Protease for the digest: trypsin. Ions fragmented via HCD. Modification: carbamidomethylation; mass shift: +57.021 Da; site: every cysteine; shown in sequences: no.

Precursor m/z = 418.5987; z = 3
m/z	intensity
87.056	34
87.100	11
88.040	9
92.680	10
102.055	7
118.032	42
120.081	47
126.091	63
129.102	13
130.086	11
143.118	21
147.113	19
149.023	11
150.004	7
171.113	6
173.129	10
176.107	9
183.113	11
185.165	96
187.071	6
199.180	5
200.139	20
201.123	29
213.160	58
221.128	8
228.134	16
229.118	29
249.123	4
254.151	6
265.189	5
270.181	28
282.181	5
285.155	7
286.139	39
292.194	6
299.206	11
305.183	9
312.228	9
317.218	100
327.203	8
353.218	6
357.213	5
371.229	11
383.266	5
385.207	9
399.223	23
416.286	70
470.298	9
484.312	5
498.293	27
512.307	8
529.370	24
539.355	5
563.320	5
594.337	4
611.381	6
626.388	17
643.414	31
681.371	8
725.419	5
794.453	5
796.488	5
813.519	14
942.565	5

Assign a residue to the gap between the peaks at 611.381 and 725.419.
Observed 114.038, residue mass 114.043, matched to asparagine (N).

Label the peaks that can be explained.
147.113 is y1; 317.218 is y2; 416.286 is y3; 529.370 is y4; 265.189 is y4 2+; 643.414 is y5; 813.519 is y7; 942.565 is y8; 213.160 is b2; 312.228 is b3; 498.293 is b5; 611.381 is b6; 725.419 is b7; 129.102 is y1-H2O; 130.086 is y1-NH3; 299.206 is y2-H2O; 626.388 is y5-NH3; 796.488 is y7-NH3; 185.165 is a2; 470.298 is a5; 171.113 is int(GI); 187.071 is int(EG); 200.139 is int(IN-CO); 201.123 is int(VE-CO); 228.134 is int(IN); 229.118 is int(VE); 270.181 is int(VK(ac)); 285.155 is int(GIN); 286.139 is int(VEG); 327.203 is int(NLV); 383.266 is int(LVK(ac)); 399.223 is int(IVEG); 87.056 is imm(N); 102.055 is imm(E); 126.091 is imm(K(ac)-NH3); 143.118 is imm(K(ac))

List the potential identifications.
VIVEGINLVK(ac)K
Certainty: 0.90

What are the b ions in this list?
b2, b3, b5, b6 and b7.

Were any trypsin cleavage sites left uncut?
Missed cleavages: none.